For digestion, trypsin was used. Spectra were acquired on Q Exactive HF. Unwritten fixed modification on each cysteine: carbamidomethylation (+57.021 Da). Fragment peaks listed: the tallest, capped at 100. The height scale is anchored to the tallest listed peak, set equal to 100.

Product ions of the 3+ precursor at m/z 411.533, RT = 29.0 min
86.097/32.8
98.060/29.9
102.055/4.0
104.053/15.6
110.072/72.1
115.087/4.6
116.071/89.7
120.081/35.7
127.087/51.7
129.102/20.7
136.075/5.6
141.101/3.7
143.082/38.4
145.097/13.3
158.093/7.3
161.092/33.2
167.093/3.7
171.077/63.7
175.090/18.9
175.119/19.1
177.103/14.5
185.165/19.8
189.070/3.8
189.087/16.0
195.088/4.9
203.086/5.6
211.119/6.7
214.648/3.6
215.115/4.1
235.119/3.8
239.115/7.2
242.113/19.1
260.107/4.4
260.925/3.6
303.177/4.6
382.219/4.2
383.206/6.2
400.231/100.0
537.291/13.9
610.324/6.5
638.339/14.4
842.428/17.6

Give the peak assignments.
104.053 Imm-M | 110.072 Imm-H | 120.081 Imm-F | 158.093 y1-NH3 | 161.092 a2 | 171.077 b2-H2O | 175.090 int AM-CO | 175.119 y1 | 189.070 int MG | 189.087 b2 | 203.086 int AM | 211.119 int TH-CO | 215.115 y2-NH3 | 235.119 int HP | 239.115 int TH | 242.113 b3-H2O | 260.107 int AMG | 303.177 y3 | 382.219 y4-H2O | 383.206 y4-NH3 | 400.231 y4 | 537.291 y5 | 638.339 y6 | 842.428 y8

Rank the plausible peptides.
1. STAMGFTHPAGR, high

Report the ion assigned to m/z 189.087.
m/z 189.087 represents b2, namely the first 2 residues (ST), charge 1+.

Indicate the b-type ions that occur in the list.
b2.

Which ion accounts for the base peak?
m/z 400.231 corresponds to y4, i.e. the last 4 residues (PAGR), charge 1+.

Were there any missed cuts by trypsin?
Missed cleavages: none.